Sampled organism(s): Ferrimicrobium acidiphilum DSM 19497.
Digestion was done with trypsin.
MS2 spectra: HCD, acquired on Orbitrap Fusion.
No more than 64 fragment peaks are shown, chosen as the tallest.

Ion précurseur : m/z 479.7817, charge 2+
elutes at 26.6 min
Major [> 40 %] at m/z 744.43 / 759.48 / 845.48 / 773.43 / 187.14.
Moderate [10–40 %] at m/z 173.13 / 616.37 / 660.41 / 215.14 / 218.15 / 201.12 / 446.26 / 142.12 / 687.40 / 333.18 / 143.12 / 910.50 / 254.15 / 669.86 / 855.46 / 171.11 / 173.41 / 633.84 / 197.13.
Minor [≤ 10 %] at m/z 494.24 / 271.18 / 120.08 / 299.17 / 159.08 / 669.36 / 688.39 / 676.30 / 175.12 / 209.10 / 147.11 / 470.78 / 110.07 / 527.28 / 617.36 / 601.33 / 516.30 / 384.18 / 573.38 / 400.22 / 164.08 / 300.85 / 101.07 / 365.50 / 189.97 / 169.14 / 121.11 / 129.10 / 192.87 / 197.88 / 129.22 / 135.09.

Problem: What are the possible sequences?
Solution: LTGAGILDAK, probability 0.99

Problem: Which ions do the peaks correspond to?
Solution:
147.11 → y1
218.15 → y2
333.18 → y3
446.26 → y4
616.37 → y6
687.40 → y7
744.43 → y8
845.48 → y9
215.14 → b2
400.22 → b5
129.10 → y1-H2O
201.12 → y2-NH3
197.13 → b2-H2O
254.15 → b3-H2O
187.14 → a2
470.78 → prec-H2O++
143.12 → int(GI-CO)
159.08 → int(TG)
171.11 → int(GI)
299.17 → int(GAGI)

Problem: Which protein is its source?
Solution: Elongation factor Ts (tsf, A0A0D8FVW0), residues 15 to 24.

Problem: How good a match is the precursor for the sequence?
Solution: theoretical_mz=479.7820; error=-0.7 ppm.